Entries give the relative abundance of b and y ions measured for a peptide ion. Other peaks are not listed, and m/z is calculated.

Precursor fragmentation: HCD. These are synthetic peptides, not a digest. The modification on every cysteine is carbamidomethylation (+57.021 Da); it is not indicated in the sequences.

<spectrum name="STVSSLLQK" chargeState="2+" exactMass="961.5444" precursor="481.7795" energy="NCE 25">
<ions>
  <p moz="147.1128" height="8.9" ion="y(1)"/>
  <p moz="189.0870" height="73.0" ion="b(2)"/>
  <p moz="275.1714" height="9.6" ion="y(2)"/>
  <p moz="288.1554" height="7.7" ion="b(3)"/>
  <p moz="294.6894" height="0.2" ion="y(5)++"/>
  <p moz="338.2054" height="0.4" ion="y(6)++"/>
  <p moz="375.1874" height="5.1" ion="b(4)"/>
  <p moz="387.7396" height="22.1" ion="y(7)++"/>
  <p moz="388.2554" height="5.5" ion="y(3)"/>
  <p moz="438.2635" height="4.0" ion="y(8)++"/>
  <p moz="462.2195" height="0.4" ion="b(5)"/>
  <p moz="501.3395" height="5.5" ion="y(4)"/>
  <p moz="575.3035" height="0.9" ion="b(6)"/>
  <p moz="588.3715" height="22.8" ion="y(5)"/>
  <p moz="675.4036" height="100.0" ion="y(6)"/>
  <p moz="688.3876" height="0.6" ion="b(7)"/>
  <p moz="774.4720" height="78.0" ion="y(7)"/>
  <p moz="816.4462" height="0.4" ion="b(8)"/>
  <p moz="875.5197" height="1.5" ion="y(8)"/>
</ions>
</spectrum>

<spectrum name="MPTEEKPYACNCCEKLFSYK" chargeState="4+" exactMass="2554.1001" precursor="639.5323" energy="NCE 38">
<ions>
  <p moz="147.1128" height="93.1" ion="y(1)"/>
  <p moz="199.1077" height="48.7" ion="y(3)++"/>
  <p moz="229.1005" height="13.5" ion="b(2)"/>
  <p moz="310.1761" height="68.5" ion="y(2)"/>
  <p moz="330.1482" height="14.2" ion="b(3)"/>
  <p moz="397.2082" height="84.4" ion="y(3)"/>
  <p moz="459.1908" height="5.8" ion="b(4)"/>
  <p moz="537.7681" height="5.9" ion="y(8)++"/>
  <p moz="544.2766" height="69.5" ion="y(4)"/>
  <p moz="588.2334" height="5.8" ion="b(5)"/>
  <p moz="604.2598" height="5.2" ion="b(10)++"/>
  <p moz="613.9336" height="7.5" ion="y(14)+++"/>
  <p moz="617.7834" height="12.8" ion="y(9)++"/>
  <p moz="656.6320" height="5.2" ion="y(15)+++"/>
  <p moz="657.3607" height="57.0" ion="y(5)"/>
  <p moz="674.8049" height="13.1" ion="y(10)++"/>
  <p moz="716.3284" height="5.2" ion="b(6)"/>
  <p moz="754.8202" height="26.7" ion="y(11)++"/>
  <p moz="776.3429" height="17.7" ion="y(18)+++"/>
  <p moz="785.4556" height="26.0" ion="y(6)"/>
  <p moz="790.3387" height="31.9" ion="y(12)++"/>
  <p moz="808.6938" height="7.8" ion="y(19)+++"/>
  <p moz="871.8704" height="19.4" ion="y(13)++"/>
  <p moz="914.4982" height="17.4" ion="y(7)"/>
  <p moz="920.3968" height="100.0" ion="y(14)++"/>
  <p moz="984.4443" height="13.4" ion="y(15)++"/>
  <p moz="1048.9656" height="6.5" ion="y(16)++"/>
  <p moz="1074.5288" height="22.1" ion="y(8)"/>
  <p moz="1234.5594" height="16.1" ion="y(9)"/>
  <p moz="1348.6024" height="16.7" ion="y(10)"/>
  <p moz="1508.6331" height="9.0" ion="y(11)"/>
  <p moz="1579.6702" height="8.4" ion="y(12)"/>
  <p moz="1839.7863" height="4.9" ion="y(14)"/>
</ions>
</spectrum>

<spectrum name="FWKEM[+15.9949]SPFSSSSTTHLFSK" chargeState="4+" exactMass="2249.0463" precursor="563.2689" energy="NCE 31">
<ions>
  <p moz="147.1128" height="98.6" ion="y(1)"/>
  <p moz="234.1448" height="43.6" ion="y(2)"/>
  <p moz="334.1550" height="43.6" ion="b(2)"/>
  <p moz="366.7056" height="21.6" ion="y(6)++"/>
  <p moz="381.2133" height="36.2" ion="y(3)"/>
  <p moz="413.1836" height="14.1" ion="b(6)++"/>
  <p moz="417.2294" height="20.1" ion="y(7)++"/>
  <p moz="460.7455" height="38.9" ion="y(8)++"/>
  <p moz="461.7100" height="16.2" ion="b(7)++"/>
  <p moz="475.9052" height="45.0" ion="y(13)+++"/>
  <p moz="494.2973" height="46.7" ion="y(4)"/>
  <p moz="504.2614" height="56.0" ion="y(9)++"/>
  <p moz="535.2442" height="28.0" ion="b(8)++"/>
  <p moz="547.7775" height="68.0" ion="y(10)++"/>
  <p moz="591.2925" height="100.0" ion="b(4)"/>
  <p moz="591.2935" height="100.0" ion="y(11)++"/>
  <p moz="631.3562" height="62.8" ion="y(5)"/>
  <p moz="639.6401" height="32.1" ion="y(17)+++"/>
  <p moz="664.8277" height="50.7" ion="y(12)++"/>
  <p moz="701.6666" height="23.5" ion="y(18)+++"/>
  <p moz="701.9875" height="26.1" ion="b(18)+++"/>
  <p moz="732.4039" height="49.1" ion="y(6)"/>
  <p moz="825.3600" height="39.6" ion="b(6)"/>
  <p moz="833.4516" height="39.7" ion="y(7)"/>
  <p moz="920.4836" height="48.1" ion="y(8)"/>
  <p moz="1007.5156" height="29.2" ion="y(9)"/>
  <p moz="1094.5476" height="28.5" ion="y(10)"/>
  <p moz="1181.5797" height="31.9" ion="y(11)"/>
</ions>
</spectrum>

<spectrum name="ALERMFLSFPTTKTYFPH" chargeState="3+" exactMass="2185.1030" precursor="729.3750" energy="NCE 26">
<ions>
  <p moz="156.0768" height="56.0" ion="y(1)"/>
  <p moz="185.1284" height="1.9" ion="b(2)"/>
  <p moz="253.1295" height="72.8" ion="y(2)"/>
  <p moz="374.6942" height="1.6" ion="b(6)++"/>
  <p moz="396.7056" height="2.8" ion="y(6)++"/>
  <p moz="400.1979" height="8.0" ion="y(3)"/>
  <p moz="431.2362" height="3.8" ion="b(7)++"/>
  <p moz="447.2294" height="6.1" ion="y(7)++"/>
  <p moz="470.2722" height="2.2" ion="b(4)"/>
  <p moz="474.7522" height="8.3" ion="b(8)++"/>
  <p moz="497.7533" height="2.8" ion="y(8)++"/>
  <p moz="546.2797" height="100.0" ion="y(9)++"/>
  <p moz="548.2864" height="4.5" ion="b(9)++"/>
  <p moz="563.2612" height="6.1" ion="y(4)"/>
  <p moz="601.3126" height="3.0" ion="b(5)"/>
  <p moz="619.8138" height="15.5" ion="y(10)++"/>
  <p moz="663.3299" height="5.0" ion="y(11)++"/>
  <p moz="664.3090" height="18.5" ion="y(5)"/>
  <p moz="719.8719" height="4.4" ion="y(12)++"/>
  <p moz="748.3810" height="13.8" ion="b(6)"/>
  <p moz="792.4039" height="11.4" ion="y(6)"/>
  <p moz="793.4061" height="4.2" ion="y(13)++"/>
  <p moz="812.4318" height="10.8" ion="b(14)++"/>
  <p moz="861.4651" height="16.0" ion="b(7)"/>
  <p moz="893.4516" height="9.8" ion="y(7)"/>
  <p moz="893.9634" height="9.5" ion="b(15)++"/>
  <p moz="936.9769" height="2.2" ion="y(15)++"/>
  <p moz="948.4971" height="37.8" ion="b(8)"/>
  <p moz="967.4977" height="19.9" ion="b(16)++"/>
  <p moz="994.4993" height="11.8" ion="y(8)"/>
  <p moz="1016.0240" height="5.1" ion="b(17)++"/>
  <p moz="1091.5520" height="34.8" ion="y(9)"/>
  <p moz="1095.5656" height="72.1" ion="b(9)"/>
  <p moz="1293.6660" height="3.8" ion="b(11)"/>
  <p moz="1325.6525" height="2.5" ion="y(11)"/>
  <p moz="1394.7137" height="5.4" ion="b(12)"/>
</ions>
</spectrum>

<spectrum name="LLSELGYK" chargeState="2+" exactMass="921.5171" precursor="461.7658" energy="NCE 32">
<ions>
  <p moz="147.1128" height="51.0" ion="y(1)"/>
  <p moz="227.1754" height="17.1" ion="b(2)"/>
  <p moz="310.1761" height="15.0" ion="y(2)"/>
  <p moz="367.1976" height="18.1" ion="y(3)"/>
  <p moz="480.2816" height="16.2" ion="y(4)"/>
  <p moz="609.3243" height="9.6" ion="y(5)"/>
  <p moz="696.3563" height="100.0" ion="y(6)"/>
  <p moz="809.4404" height="24.5" ion="y(7)"/>
</ions>
</spectrum>

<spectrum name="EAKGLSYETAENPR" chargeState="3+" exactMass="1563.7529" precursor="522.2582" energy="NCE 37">
<ions>
  <p moz="175.1190" height="12.8" ion="y(1)"/>
  <p moz="201.0870" height="6.6" ion="b(2)"/>
  <p moz="272.1717" height="44.2" ion="y(2)"/>
  <p moz="293.6508" height="0.7" ion="y(5)++"/>
  <p moz="329.1819" height="2.2" ion="b(3)"/>
  <p moz="344.1747" height="2.1" ion="y(6)++"/>
  <p moz="386.2146" height="47.5" ion="y(3)"/>
  <p moz="499.2875" height="5.2" ion="b(5)"/>
  <p moz="515.2573" height="84.7" ion="y(4)"/>
  <p moz="586.2944" height="84.3" ion="y(5)"/>
  <p moz="687.3420" height="100.0" ion="y(6)"/>
  <p moz="749.3828" height="8.5" ion="b(7)"/>
  <p moz="816.3846" height="23.6" ion="y(7)"/>
  <p moz="878.4254" height="4.1" ion="b(8)"/>
  <p moz="979.4479" height="1.1" ion="y(8)"/>
  <p moz="979.4731" height="1.1" ion="b(9)"/>
</ions>
</spectrum>

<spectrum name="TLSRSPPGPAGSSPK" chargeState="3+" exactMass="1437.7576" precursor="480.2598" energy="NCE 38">
<ions>
  <p moz="147.1128" height="47.2" ion="y(1)"/>
  <p moz="215.1390" height="19.0" ion="b(2)"/>
  <p moz="244.1656" height="100.0" ion="y(2)"/>
  <p moz="273.1557" height="8.4" ion="b(5)++"/>
  <p moz="321.6821" height="15.3" ion="b(6)++"/>
  <p moz="322.1741" height="40.1" ion="y(7)++"/>
  <p moz="331.1976" height="27.9" ion="y(3)"/>
  <p moz="398.7192" height="3.2" ion="b(8)++"/>
  <p moz="418.2296" height="5.0" ion="y(4)"/>
  <p moz="447.7376" height="10.1" ion="y(10)++"/>
  <p moz="458.2722" height="16.1" ion="b(4)"/>
  <p moz="475.2511" height="52.0" ion="y(5)"/>
  <p moz="545.3042" height="40.1" ion="b(5)"/>
  <p moz="546.2882" height="64.3" ion="y(6)"/>
  <p moz="569.3042" height="4.4" ion="y(12)++"/>
  <p moz="598.3069" height="4.0" ion="b(13)++"/>
  <p moz="612.8202" height="48.6" ion="y(13)++"/>
  <p moz="643.3409" height="30.5" ion="y(7)"/>
  <p moz="669.3622" height="8.7" ion="y(14)++"/>
  <p moz="700.3624" height="42.6" ion="y(8)"/>
  <p moz="796.4312" height="61.4" ion="b(8)"/>
  <p moz="797.4152" height="49.1" ion="y(9)"/>
  <p moz="894.4680" height="8.1" ion="y(10)"/>
</ions>
</spectrum>

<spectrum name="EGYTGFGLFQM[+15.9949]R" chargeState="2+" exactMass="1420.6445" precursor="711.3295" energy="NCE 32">
<ions>
  <p moz="175.1190" height="19.1" ion="y(1)"/>
  <p moz="187.0713" height="35.0" ion="b(2)"/>
  <p moz="350.1347" height="21.9" ion="b(3)"/>
  <p moz="384.1971" height="1.8" ion="y(6)++"/>
  <p moz="450.2129" height="32.9" ion="y(3)"/>
  <p moz="451.1823" height="8.1" ion="b(4)"/>
  <p moz="457.7313" height="9.4" ion="y(7)++"/>
  <p moz="486.2420" height="2.5" ion="y(8)++"/>
  <p moz="508.2038" height="6.1" ion="b(5)"/>
  <p moz="536.7659" height="4.6" ion="y(9)++"/>
  <p moz="597.2814" height="65.4" ion="y(4)"/>
  <p moz="618.2975" height="1.8" ion="y(10)++"/>
  <p moz="655.2722" height="2.5" ion="b(6)"/>
  <p moz="710.3654" height="20.3" ion="y(5)"/>
  <p moz="712.2937" height="0.9" ion="b(7)"/>
  <p moz="767.3868" height="100.0" ion="y(6)"/>
  <p moz="825.3777" height="1.6" ion="b(8)"/>
  <p moz="914.4553" height="31.4" ion="y(7)"/>
  <p moz="971.4767" height="63.2" ion="y(8)"/>
  <p moz="1072.5244" height="35.0" ion="y(9)"/>
  <p moz="1235.5878" height="1.0" ion="y(10)"/>
  <p moz="1292.6093" height="0.7" ion="y(11)"/>
</ions>
</spectrum>

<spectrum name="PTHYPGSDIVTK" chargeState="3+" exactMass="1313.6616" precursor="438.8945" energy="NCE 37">
<ions>
  <p moz="147.1128" height="100.0" ion="y(1)"/>
  <p moz="199.1077" height="8.8" ion="b(2)"/>
  <p moz="248.1605" height="78.6" ion="y(2)"/>
  <p moz="336.1666" height="62.6" ion="b(3)"/>
  <p moz="347.2289" height="44.6" ion="y(3)"/>
  <p moz="408.7267" height="13.5" ion="y(8)++"/>
  <p moz="428.1852" height="23.7" ion="b(8)++"/>
  <p moz="460.3130" height="15.7" ion="y(4)"/>
  <p moz="499.2299" height="51.4" ion="b(4)"/>
  <p moz="575.3399" height="5.4" ion="y(5)"/>
  <p moz="662.3719" height="7.7" ion="y(6)"/>
  <p moz="719.3934" height="19.7" ion="y(7)"/>
  <p moz="816.4462" height="6.7" ion="y(8)"/>
  <p moz="855.3632" height="21.1" ion="b(8)"/>
  <p moz="968.4472" height="5.2" ion="b(9)"/>
</ions>
</spectrum>

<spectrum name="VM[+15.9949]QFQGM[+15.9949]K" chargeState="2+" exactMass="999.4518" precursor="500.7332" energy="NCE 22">
<ions>
  <p moz="147.1128" height="12.5" ion="y(1)"/>
  <p moz="247.1111" height="55.7" ion="b(2)"/>
  <p moz="351.1697" height="34.3" ion="y(3)"/>
  <p moz="375.1697" height="18.5" ion="b(3)"/>
  <p moz="451.1989" height="60.3" ion="y(7)++"/>
  <p moz="479.2282" height="18.9" ion="y(4)"/>
  <p moz="626.2966" height="27.8" ion="y(5)"/>
  <p moz="650.2966" height="14.2" ion="b(5)"/>
  <p moz="754.3552" height="100.0" ion="y(6)"/>
  <p moz="901.3906" height="13.8" ion="y(7)"/>
</ions>
</spectrum>

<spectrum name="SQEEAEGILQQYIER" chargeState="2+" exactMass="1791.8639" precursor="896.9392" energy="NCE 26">
<ions>
  <p moz="175.1190" height="11.1" ion="y(1)"/>
  <p moz="216.0979" height="40.7" ion="b(2)"/>
  <p moz="304.1616" height="21.2" ion="y(2)"/>
  <p moz="345.1405" height="24.4" ion="b(3)"/>
  <p moz="417.2456" height="16.7" ion="y(3)"/>
  <p moz="474.1831" height="17.9" ion="b(4)"/>
  <p moz="545.2202" height="17.5" ion="b(5)"/>
  <p moz="580.3090" height="25.7" ion="y(4)"/>
  <p moz="674.2628" height="14.4" ion="b(6)"/>
  <p moz="708.3675" height="29.8" ion="y(5)"/>
  <p moz="724.8726" height="0.9" ion="y(12)++"/>
  <p moz="731.2842" height="12.8" ion="b(7)"/>
  <p moz="789.3939" height="4.3" ion="y(13)++"/>
  <p moz="836.4261" height="49.0" ion="y(6)"/>
  <p moz="844.3683" height="22.5" ion="b(8)"/>
  <p moz="949.5101" height="100.0" ion="y(7)"/>
  <p moz="957.4524" height="10.4" ion="b(9)"/>
  <p moz="1062.5942" height="17.6" ion="y(8)"/>
  <p moz="1085.5110" height="3.9" ion="b(10)"/>
  <p moz="1119.6157" height="87.0" ion="y(9)"/>
  <p moz="1213.5696" height="3.6" ion="b(11)"/>
  <p moz="1248.6583" height="48.4" ion="y(10)"/>
  <p moz="1319.6954" height="38.6" ion="y(11)"/>
  <p moz="1376.6328" height="3.4" ion="b(12)"/>
  <p moz="1448.7380" height="19.1" ion="y(12)"/>
  <p moz="1489.7169" height="2.0" ion="b(13)"/>
  <p moz="1577.7805" height="19.6" ion="y(13)"/>
  <p moz="1618.7595" height="0.9" ion="b(14)"/>
</ions>
</spectrum>

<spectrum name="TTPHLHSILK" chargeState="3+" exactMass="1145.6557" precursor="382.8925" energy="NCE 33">
<ions>
  <p moz="147.1128" height="100.0" ion="y(1)"/>
  <p moz="203.1026" height="37.3" ion="b(2)"/>
  <p moz="260.1969" height="50.7" ion="y(2)"/>
  <p moz="355.7316" height="4.8" ion="y(6)++"/>
  <p moz="373.2809" height="12.0" ion="y(3)"/>
  <p moz="424.2610" height="54.8" ion="y(7)++"/>
  <p moz="460.3130" height="31.2" ion="y(4)"/>
  <p moz="472.7874" height="21.5" ion="y(8)++"/>
  <p moz="597.3719" height="34.3" ion="y(5)"/>
  <p moz="710.4559" height="35.0" ion="y(6)"/>
  <p moz="847.5148" height="11.7" ion="y(7)"/>
</ions>
</spectrum>